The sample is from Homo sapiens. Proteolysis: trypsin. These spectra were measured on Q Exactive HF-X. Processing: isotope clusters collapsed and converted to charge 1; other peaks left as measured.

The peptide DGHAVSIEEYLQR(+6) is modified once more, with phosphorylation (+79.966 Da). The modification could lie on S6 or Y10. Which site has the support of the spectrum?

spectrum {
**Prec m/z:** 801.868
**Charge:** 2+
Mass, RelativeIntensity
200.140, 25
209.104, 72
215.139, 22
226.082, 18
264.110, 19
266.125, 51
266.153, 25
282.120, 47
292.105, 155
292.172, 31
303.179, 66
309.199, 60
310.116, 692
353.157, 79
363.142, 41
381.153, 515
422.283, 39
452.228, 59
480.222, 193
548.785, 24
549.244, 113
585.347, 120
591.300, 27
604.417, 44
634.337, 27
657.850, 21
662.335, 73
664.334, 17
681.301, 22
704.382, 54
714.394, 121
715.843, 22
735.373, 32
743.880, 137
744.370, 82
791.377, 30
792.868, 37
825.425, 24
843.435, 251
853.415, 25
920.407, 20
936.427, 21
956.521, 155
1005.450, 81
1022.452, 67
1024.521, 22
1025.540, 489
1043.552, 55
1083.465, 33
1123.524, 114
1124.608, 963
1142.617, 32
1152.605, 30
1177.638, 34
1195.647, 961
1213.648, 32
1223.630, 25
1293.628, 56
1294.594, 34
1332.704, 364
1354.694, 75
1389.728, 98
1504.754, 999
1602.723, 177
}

The observation of y(5) at 714.394, y(6) at 843.435 and y(7) at 956.521 is consistent with S6 and inconsistent with Y10. site: S6 | peptide: DGHAVS(ph)IEEYLQR(+6).

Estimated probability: 99%
Assigned peaks:
HA internal	209.10
GHA internal	266.13
a(3)	282.12
b(3)-18	292.11
y(2)-17	292.17
y(2)	309.20
b(3)	310.12
a(4)	353.16
b(4)-18	363.14
b(4)	381.15
y(3)	422.28
a(5)	452.23
b(5)	480.22
b(6)-98	549.24
y(4)	585.35
b(7)-98	662.34
y(5)	714.39
y(11)^2	715.84
b(8)-98	791.38
prec-18^2	792.87
y(6)-18	825.43
y(6)	843.44
b(9)-98	920.41
y(7)	956.52
y(8)-98	1025.54
y(8)	1123.52
y(9)-98	1124.61
y(10)-98	1195.65
y(10)	1293.63
y(11)-98	1332.70
y(12)-98	1389.73
prec	1602.72